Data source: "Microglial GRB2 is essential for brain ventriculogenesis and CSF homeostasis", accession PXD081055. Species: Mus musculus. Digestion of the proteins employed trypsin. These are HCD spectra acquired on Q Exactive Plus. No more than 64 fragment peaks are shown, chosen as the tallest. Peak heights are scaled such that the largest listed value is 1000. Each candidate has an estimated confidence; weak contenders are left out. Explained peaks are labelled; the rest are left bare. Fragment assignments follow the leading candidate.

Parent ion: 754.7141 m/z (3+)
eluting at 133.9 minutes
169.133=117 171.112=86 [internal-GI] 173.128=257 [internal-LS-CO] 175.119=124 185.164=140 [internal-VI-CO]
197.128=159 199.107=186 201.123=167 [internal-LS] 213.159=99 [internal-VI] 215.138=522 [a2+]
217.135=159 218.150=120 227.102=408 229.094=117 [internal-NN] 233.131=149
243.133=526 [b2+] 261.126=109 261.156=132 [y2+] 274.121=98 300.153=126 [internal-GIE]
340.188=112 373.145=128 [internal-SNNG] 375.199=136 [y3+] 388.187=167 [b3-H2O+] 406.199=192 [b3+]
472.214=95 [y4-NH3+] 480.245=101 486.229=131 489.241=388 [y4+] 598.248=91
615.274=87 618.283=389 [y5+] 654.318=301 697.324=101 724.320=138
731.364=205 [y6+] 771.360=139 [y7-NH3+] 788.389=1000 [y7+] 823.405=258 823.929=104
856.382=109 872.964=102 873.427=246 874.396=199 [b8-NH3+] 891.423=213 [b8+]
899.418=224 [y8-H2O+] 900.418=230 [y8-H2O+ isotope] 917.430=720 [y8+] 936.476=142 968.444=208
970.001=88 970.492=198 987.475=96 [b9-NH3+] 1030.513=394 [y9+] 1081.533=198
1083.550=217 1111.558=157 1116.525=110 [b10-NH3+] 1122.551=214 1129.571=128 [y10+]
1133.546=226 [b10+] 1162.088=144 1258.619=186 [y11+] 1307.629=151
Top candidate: ELYLSNNGIEVIEGLENNNK (0.99)
Chemical formula: C97H156N26O36; Precursor mass error: +1.3 ppm; Bond coverage: 13 of 19; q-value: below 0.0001; From protein: Protein phosphatase 1 regulatory subunit 7 (Ppp1r7, Q3UM45); Position in protein: 257-276; Neutral mass: 2261.120 Da; Order not fixed by the main ion series: E1-L2, L4-G8, N19-K20